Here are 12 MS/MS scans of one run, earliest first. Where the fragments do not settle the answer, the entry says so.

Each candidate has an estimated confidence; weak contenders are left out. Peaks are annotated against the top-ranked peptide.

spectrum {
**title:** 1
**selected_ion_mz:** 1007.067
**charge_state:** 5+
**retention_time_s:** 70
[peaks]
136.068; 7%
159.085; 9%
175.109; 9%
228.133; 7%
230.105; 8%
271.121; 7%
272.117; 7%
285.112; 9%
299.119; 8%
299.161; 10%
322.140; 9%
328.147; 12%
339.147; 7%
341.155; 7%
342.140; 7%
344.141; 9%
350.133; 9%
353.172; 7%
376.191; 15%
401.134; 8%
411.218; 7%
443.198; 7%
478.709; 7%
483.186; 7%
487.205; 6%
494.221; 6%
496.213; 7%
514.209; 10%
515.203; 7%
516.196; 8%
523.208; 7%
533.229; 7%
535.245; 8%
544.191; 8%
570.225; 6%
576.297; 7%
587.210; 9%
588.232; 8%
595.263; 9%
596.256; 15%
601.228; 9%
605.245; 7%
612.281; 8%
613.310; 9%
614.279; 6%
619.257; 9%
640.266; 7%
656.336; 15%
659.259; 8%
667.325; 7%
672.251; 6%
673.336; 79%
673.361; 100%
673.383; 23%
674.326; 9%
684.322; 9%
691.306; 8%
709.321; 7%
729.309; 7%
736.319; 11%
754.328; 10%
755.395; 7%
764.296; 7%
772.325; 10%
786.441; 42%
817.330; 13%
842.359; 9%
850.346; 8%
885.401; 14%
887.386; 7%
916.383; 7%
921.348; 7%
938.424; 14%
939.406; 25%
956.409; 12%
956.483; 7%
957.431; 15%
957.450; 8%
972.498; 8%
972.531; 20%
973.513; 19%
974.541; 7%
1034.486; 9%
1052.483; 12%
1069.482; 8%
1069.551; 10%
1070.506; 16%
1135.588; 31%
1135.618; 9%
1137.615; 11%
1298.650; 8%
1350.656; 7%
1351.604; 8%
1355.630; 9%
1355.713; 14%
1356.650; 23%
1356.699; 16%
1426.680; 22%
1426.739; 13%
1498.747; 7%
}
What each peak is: no assignments
Putative peptide: no confident match
Precursor neutral mass: 5030.299 Da

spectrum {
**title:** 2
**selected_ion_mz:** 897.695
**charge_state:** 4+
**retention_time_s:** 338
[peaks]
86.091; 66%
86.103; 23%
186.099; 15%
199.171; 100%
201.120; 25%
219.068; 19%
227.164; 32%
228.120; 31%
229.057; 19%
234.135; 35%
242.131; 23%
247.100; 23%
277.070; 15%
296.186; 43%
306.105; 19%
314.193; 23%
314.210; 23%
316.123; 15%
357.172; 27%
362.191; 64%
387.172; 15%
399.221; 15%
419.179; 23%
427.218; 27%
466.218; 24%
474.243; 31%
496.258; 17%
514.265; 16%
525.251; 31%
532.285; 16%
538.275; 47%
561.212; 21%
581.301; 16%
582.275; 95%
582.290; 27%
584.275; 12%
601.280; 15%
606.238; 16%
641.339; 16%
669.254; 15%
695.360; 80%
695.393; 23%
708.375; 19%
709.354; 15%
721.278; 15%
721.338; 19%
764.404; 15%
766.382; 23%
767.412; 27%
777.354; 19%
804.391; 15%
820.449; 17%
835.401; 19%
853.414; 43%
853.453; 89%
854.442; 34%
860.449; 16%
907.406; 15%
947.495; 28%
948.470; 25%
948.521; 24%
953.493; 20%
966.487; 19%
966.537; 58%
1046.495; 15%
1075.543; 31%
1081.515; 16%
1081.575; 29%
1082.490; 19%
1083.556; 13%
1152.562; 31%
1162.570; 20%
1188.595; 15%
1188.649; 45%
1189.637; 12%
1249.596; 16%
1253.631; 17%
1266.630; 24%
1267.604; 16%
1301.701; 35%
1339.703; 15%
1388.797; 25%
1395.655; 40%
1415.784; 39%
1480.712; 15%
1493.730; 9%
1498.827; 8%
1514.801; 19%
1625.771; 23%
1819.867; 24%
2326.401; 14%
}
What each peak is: 314.210 (b3), 427.218 (y9^2), 514.265 (b5-18), 532.285 (b5), 582.290 (y6), 695.360 (y7), 708.375 (b7-18), 853.453 (y9), 860.449 (b17^2), 948.521 (y10-18), 966.537 (y10), 1249.596 (y13-17), 1266.630 (y13), 1395.655 (y14)
Putative peptide: IISMSPPSSGGTHLIQILNVM[Oxidation]ENADLSALGYGASK - 90%
Mods: oxidation on M21
Matched intensity: 20%
Precursor neutral mass: 3586.751 Da
Residues the ladder does not order: I1-S3, M4-S5, P6-I17, L18-M21, N23-D25, S27-A28, G30-K35

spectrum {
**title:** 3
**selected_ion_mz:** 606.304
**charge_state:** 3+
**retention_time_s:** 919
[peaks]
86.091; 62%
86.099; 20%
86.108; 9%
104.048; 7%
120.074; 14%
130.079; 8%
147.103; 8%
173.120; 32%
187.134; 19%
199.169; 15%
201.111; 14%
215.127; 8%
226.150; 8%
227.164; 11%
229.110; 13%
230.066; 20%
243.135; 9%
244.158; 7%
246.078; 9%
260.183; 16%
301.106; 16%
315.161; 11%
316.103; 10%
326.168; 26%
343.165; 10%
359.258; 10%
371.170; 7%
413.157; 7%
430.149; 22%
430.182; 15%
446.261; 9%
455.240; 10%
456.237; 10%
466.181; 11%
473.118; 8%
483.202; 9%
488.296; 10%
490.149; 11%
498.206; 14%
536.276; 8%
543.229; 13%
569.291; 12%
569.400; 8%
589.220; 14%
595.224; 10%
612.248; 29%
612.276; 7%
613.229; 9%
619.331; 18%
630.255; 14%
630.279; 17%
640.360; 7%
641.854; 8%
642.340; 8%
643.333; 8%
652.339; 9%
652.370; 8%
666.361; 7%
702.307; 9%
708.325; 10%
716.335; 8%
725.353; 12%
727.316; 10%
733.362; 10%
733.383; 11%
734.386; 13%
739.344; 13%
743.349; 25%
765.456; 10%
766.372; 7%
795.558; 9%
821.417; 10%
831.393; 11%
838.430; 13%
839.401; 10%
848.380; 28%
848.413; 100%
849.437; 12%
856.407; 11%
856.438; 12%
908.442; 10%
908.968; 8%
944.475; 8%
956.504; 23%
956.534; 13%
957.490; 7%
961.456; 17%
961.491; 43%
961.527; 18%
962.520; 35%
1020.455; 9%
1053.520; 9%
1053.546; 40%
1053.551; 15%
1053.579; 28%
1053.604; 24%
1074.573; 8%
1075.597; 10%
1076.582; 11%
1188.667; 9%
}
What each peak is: 86.099 (immonium L/I), 315.161 (b3), 359.258 (y3), 413.157 (b4-17), 430.182 (b4), 456.237 (int(LLDN)), 488.296 (y4), 612.248 (b6-18), 613.229 (b6-17), 619.331 (y5), 630.279 (b6), 725.353 (b7-18), 733.383 (y6), 743.349 (b7), 831.393 (y7-17), 838.430 (b8-18), 839.401 (b8-17), 848.413 (y7), 856.438 (b8), 908.968 (precursor^2), 944.475 (y8-17), 961.491 (y8), 1074.573 (y9)
Putative peptide: SLNDAEILLDNMEVLK - 90%
Mods: none
Matched intensity: 29%
Precursor neutral mass: 1815.890 Da
Residues the ladder does not order: S1-N3, A5-E6, V14-K16

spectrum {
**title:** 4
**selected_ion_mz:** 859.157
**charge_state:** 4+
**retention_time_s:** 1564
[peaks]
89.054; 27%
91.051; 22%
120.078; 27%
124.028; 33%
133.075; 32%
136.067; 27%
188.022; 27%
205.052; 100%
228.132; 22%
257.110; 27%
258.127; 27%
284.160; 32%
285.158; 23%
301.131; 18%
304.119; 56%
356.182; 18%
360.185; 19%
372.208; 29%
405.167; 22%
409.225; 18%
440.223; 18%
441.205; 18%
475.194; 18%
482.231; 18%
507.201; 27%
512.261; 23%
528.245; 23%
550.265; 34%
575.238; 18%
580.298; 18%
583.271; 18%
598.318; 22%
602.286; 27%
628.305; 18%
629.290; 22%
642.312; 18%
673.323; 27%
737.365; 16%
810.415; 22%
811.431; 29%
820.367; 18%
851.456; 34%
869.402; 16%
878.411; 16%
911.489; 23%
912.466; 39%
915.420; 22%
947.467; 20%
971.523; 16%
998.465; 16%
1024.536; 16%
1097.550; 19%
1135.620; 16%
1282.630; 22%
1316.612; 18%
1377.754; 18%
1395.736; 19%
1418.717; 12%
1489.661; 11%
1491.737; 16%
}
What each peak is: 120.078 (immonium F), 550.265 (y4), 602.286 (b6), 673.323 (b7), 737.365 (y18^3), 810.415 (y6), 811.431 (y13^2), 851.456 (y14-17^2), 1024.536 (y8), 1491.737 (y12-17)
Putative peptide: GM[Oxidation]VLGQALDC[Carbamidomethyl]YFENTPLNLEQLTFLHEHK - 90%
Mods: oxidation on M2 and carbamidomethylation on C10
Matched intensity: 17%
Precursor neutral mass: 3432.599 Da
Residues the ladder does not order: G1-Q6, L8-Y11, F12-P16, L17-Q21, L22-T23, F24-L25, H26-K29

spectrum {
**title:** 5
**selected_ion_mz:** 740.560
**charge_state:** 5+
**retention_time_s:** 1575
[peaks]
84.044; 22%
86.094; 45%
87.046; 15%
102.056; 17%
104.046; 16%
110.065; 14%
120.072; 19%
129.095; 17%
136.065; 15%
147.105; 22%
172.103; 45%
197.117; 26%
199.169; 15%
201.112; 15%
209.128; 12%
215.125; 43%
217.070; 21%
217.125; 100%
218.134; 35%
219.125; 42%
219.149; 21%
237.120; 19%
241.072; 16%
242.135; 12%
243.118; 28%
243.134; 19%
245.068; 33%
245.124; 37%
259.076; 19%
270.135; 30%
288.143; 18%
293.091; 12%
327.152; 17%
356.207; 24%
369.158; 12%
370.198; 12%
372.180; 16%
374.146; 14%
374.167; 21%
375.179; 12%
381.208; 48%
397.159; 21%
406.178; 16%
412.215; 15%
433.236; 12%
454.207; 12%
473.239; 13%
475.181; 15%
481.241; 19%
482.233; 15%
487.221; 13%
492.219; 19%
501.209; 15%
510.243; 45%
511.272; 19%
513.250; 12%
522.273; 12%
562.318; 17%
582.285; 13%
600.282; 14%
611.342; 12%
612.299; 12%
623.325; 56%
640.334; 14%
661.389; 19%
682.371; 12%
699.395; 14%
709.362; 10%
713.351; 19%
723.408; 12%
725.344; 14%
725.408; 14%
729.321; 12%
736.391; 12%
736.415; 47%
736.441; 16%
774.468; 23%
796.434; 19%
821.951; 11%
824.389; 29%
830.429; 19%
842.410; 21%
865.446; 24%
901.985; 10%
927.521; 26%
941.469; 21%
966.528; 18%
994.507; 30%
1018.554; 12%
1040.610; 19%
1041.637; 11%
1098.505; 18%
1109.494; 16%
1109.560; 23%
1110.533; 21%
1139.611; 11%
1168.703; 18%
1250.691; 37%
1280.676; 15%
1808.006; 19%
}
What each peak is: 84.044 (immonium E-18), 86.094 (immonium L/I), 245.124 (b2), 374.167 (b3), 381.208 (y3), 433.236 (y7^2), 510.243 (y4), 582.285 (y10-17^2), 623.325 (y5), 725.344 (b7-18), 736.415 (y6), 865.446 (y7), 994.507 (y8)
Putative peptide: MLEIANAINEKDPLTIHVLENC[Carbamidomethyl]ADEELLEYAK - 60%
Precursor neutral mass: 3697.764 Da

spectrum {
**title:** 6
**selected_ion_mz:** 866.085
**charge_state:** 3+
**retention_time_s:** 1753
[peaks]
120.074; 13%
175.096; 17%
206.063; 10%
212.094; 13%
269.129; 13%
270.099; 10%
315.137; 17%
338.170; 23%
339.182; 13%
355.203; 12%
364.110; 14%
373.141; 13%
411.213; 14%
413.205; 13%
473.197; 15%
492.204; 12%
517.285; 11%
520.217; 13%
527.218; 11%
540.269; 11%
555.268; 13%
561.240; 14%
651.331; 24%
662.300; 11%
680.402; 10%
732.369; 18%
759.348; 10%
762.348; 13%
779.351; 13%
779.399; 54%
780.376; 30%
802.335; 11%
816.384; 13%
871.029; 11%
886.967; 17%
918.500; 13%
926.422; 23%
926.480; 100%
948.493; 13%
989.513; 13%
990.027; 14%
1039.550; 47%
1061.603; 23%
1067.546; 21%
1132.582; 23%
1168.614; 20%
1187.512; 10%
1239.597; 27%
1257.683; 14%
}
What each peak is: 520.217 (b5), 732.369 (y14-17^2), 779.351 (b15^2), 779.399 (y7), 926.480 (y8), 989.513 (y18^2), 1039.550 (y9), 1067.546 (y20^2), 1168.614 (y10)
Putative peptide: VSM[Oxidation]EGVEDRPGIAAEIFGALAEYR - 90%
Mods: oxidation on M3
Matched intensity: 34%
Precursor neutral mass: 2595.233 Da
Residues the ladder does not order: V1-E4, E7-A14, G18-R24

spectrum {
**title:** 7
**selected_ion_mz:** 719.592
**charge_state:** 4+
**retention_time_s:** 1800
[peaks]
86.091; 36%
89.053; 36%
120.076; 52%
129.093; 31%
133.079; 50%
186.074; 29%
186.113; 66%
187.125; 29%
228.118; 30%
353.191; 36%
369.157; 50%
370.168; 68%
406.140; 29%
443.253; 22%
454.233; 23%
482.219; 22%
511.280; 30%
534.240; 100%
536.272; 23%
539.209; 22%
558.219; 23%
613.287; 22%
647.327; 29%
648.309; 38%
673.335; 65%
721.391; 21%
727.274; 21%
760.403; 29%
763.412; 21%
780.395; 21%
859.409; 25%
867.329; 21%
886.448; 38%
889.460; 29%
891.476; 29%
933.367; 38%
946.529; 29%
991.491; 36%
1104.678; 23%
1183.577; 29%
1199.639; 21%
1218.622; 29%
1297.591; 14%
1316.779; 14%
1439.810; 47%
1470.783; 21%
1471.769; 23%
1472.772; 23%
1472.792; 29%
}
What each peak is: no assignments
Putative peptide: none found
Precursor neutral mass: 2874.339 Da

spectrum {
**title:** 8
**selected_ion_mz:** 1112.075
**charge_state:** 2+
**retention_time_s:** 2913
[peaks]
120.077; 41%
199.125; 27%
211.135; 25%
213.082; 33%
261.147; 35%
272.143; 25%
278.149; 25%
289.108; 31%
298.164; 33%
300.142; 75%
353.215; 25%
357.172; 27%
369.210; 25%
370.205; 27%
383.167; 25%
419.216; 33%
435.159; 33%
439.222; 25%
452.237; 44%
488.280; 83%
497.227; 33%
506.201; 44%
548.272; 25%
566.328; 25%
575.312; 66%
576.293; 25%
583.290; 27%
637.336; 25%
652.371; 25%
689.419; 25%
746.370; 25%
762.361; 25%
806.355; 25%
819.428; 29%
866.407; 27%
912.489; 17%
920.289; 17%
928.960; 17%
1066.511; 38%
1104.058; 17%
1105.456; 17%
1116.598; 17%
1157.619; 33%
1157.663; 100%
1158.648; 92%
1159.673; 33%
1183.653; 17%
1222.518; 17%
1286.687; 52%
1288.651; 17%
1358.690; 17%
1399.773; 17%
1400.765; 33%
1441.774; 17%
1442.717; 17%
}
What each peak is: 120.077 (immonium F), 278.149 (y2), 488.280 (y4), 575.312 (y5), 806.355 (b7-18), 1066.511 (b9), 1157.663 (y11), 1286.687 (y12), 1399.773 (y13)
Putative peptide: ADLFFTELEPTGLTLSPIMK - 90%
Mods: none
Matched intensity: 26%
Precursor neutral mass: 2222.135 Da
Residues the ladder does not order: A1-E7, P10-L15, P17-I18, M19-K20

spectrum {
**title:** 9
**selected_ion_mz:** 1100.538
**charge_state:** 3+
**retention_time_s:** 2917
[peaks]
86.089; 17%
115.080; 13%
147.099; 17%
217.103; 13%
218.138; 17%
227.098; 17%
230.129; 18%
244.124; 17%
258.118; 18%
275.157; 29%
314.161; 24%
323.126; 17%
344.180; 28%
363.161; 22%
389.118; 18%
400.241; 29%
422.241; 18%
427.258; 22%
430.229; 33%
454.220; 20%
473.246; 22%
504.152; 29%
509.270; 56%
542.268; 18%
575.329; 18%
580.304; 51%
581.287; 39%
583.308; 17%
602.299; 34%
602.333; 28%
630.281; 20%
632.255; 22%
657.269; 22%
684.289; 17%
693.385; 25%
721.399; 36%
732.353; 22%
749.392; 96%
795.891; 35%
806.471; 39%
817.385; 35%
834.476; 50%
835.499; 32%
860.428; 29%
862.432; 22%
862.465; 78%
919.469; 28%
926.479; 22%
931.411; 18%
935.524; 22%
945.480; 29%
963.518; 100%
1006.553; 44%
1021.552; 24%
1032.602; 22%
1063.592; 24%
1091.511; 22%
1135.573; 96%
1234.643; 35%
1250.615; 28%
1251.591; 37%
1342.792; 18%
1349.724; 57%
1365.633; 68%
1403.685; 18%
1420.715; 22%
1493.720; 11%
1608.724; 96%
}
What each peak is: 422.241 (y4), 509.270 (y5), 580.304 (y6), 602.333 (b6), 693.385 (y7), 721.399 (a7), 732.353 (b7-17), 749.392 (b7), 806.471 (y8), 834.476 (a8), 862.465 (b8), 935.524 (a9), 963.518 (b9), 1006.553 (y10), 1135.573 (b11), 1250.615 (b12), 1365.633 (b13), 1403.685 (y14-17), 1420.715 (y14), 1493.720 (b14), 1608.724 (b15)
Putative peptide: RVSSATFITGDDDKDLASADDIEALIASFGAK - 98%
Mods: none
Matched intensity: 47%
Precursor neutral mass: 3298.592 Da
Residues the ladder does not order: R1-T6, G10-D11, L16-S18, A19-I22, E23-A24, F29-K32

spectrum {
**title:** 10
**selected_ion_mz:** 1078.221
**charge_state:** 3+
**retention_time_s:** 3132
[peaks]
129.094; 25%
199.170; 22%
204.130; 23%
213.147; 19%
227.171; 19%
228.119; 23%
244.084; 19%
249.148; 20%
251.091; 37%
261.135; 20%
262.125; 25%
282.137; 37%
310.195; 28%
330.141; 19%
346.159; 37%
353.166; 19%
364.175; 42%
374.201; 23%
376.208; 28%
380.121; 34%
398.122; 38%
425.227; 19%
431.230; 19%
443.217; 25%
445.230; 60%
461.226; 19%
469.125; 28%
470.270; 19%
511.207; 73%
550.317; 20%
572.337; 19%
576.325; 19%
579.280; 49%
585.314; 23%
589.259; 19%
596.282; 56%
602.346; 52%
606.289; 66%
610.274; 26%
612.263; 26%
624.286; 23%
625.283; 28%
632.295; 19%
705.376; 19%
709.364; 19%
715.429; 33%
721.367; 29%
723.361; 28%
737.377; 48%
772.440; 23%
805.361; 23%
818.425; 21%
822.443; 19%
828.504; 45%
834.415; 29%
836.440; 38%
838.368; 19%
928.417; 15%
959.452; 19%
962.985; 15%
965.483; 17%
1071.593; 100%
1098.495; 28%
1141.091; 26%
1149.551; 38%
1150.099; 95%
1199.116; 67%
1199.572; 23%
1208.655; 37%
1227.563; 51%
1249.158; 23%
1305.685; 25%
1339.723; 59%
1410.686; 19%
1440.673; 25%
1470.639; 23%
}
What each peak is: 227.171 (b2), 374.201 (b3), 470.270 (y8-18^2), 585.314 (y5-17), 602.346 (y5), 606.289 (b5-18), 632.295 (int(PTTANF)), 715.429 (y6), 737.377 (b6), 818.425 (b7-18), 828.504 (y7), 836.440 (b7), 1071.593 (y10), 1149.551 (y21^2), 1199.116 (y22^2), 1208.655 (y11), 1305.685 (b12), 1339.723 (y12)
Putative peptide: LLM[Oxidation]SYLVVPTTANFNNVMHGGELLNLLDK - 90%
Mods: oxidation on M3
Matched intensity: 31%
Precursor neutral mass: 3231.641 Da
Residues the ladder does not order: S4-L6, P9-A12, N13-V17, G20-E22, N25-K29

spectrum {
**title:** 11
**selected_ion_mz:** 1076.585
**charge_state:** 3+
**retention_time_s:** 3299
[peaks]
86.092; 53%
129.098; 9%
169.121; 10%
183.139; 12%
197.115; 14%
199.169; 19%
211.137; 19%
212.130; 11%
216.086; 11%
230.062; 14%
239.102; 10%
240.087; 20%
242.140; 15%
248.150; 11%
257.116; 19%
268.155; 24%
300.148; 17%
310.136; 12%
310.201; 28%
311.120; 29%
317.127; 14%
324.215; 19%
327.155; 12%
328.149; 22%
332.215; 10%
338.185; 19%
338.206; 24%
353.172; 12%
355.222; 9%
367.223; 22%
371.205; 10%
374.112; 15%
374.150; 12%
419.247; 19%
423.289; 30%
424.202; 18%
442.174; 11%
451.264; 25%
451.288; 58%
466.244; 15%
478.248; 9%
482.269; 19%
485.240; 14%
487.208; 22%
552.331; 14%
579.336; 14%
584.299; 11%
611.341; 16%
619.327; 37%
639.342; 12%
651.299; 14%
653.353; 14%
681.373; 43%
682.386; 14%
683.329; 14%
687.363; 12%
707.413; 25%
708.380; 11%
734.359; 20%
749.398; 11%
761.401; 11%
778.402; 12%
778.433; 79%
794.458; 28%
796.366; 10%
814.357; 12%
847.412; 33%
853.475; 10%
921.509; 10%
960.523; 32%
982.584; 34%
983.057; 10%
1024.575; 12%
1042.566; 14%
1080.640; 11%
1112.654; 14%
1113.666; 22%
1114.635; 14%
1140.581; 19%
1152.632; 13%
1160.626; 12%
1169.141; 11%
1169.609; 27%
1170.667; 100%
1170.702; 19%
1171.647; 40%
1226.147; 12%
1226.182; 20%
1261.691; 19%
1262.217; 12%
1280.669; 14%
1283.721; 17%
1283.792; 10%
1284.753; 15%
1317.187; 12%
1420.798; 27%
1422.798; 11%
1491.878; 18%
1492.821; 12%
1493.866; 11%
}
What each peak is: 338.206 (b3), 451.288 (b4), 579.336 (b5), 619.327 (y6), 681.373 (int(PIVYAH)), 707.413 (b6), 734.359 (y7), 761.401 (b7-17), 778.433 (b7), 960.523 (y9), 982.584 (y18^2), 1160.626 (y22-17^2), 1169.141 (y22^2), 1170.667 (y11), 1420.798 (y13), 1491.878 (y14)
Putative peptide: [Gln->pyro-Glu]-QILIQQALGSNDPIVYAHLPIILDEASGKK - 90%
Mods: cyclisation to pyroglutamate on the N-terminus
Matched intensity: 29%
Precursor neutral mass: 3226.733 Da
Residues the ladder does not order: Q1-L3, G9-D12, P13-Y16, H18-L19, P20-I21, E25-K30

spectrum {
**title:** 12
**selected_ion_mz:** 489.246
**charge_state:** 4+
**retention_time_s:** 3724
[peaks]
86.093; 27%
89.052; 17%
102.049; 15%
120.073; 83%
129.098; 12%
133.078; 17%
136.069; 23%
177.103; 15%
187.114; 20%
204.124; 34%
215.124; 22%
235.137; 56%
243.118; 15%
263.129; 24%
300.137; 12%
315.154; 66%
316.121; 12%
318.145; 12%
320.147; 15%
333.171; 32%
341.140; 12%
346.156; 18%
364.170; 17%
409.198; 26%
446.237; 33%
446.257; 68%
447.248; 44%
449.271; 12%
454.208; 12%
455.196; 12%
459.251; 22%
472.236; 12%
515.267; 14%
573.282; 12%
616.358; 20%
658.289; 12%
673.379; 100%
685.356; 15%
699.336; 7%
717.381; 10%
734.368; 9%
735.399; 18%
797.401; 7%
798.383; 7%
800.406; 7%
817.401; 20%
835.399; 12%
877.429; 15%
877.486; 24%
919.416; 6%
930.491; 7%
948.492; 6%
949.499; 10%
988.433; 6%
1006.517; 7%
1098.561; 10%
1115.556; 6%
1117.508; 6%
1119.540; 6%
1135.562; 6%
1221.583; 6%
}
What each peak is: 86.093 (immonium L/I), 215.124 (y4-17^2), 235.137 (a2), 333.171 (y3), 446.257 (y4), 459.251 (b4-18), 472.236 (int(TLQE)), 616.358 (y6), 673.379 (y7), 734.368 (b6), 817.401 (b7-18), 835.399 (b7), 877.486 (y9), 930.491 (b8-18), 948.492 (b8), 1006.517 (y10), 1117.508 (b10-17)
Putative peptide: YVTLQETLEGFGGILEGK - 90%
Mods: none
Matched intensity: 37%
Precursor neutral mass: 1952.955 Da
Residues the ladder does not order: Y1-E6, G10-F11, G13-I14, E16-K18

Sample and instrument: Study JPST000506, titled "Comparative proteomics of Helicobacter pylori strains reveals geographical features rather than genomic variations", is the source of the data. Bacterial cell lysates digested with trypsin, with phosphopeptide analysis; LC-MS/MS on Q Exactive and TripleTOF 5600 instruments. Sample details: organism: Helicobacter pylori. Proteins were subjected to digestion with trypsin.